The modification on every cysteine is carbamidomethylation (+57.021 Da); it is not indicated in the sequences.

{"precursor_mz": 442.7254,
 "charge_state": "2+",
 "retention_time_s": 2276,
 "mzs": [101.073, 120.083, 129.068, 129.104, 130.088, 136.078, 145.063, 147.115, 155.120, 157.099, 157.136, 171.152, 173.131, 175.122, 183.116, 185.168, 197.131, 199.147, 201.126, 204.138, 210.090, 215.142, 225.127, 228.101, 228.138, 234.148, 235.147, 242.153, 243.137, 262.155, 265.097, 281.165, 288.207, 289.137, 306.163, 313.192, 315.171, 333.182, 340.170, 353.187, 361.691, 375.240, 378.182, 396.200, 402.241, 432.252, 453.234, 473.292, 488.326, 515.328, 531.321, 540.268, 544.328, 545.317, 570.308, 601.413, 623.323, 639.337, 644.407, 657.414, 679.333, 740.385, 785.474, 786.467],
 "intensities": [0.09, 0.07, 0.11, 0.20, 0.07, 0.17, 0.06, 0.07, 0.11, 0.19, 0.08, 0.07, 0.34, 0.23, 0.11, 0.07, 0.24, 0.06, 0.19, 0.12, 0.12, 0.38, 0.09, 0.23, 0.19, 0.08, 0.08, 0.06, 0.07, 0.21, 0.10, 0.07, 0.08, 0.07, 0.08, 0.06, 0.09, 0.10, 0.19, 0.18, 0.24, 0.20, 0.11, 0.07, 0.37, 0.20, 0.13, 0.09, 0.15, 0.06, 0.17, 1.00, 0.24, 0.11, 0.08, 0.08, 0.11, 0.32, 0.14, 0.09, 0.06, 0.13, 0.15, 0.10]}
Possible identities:
1. GSTVSFMR | 0.99
Modifications: none; Monoisotopic mass: 883.4222 Da; Explained intensity: 27%; Bonds covered: 6 of 7; Observed mass: 883.436 Da; Order not shown by the fragments: G1-S2
Fragment annotation: 120.083 -> Imm-F, 145.063 -> b(2)+, 175.122 -> y(1)+, 228.101 -> b(3)-H2O+, 289.137 -> y(2)-NH3+, 306.163 -> y(2)+, 361.691 -> y(6)-H2O++, 453.234 -> y(3)+, 540.268 -> y(4)+, 639.337 -> y(5)+, 740.385 -> y(6)+

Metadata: Cleavage enzyme: trypsin. MS/MS on Q Exactive HF-X, fragmentation by HCD.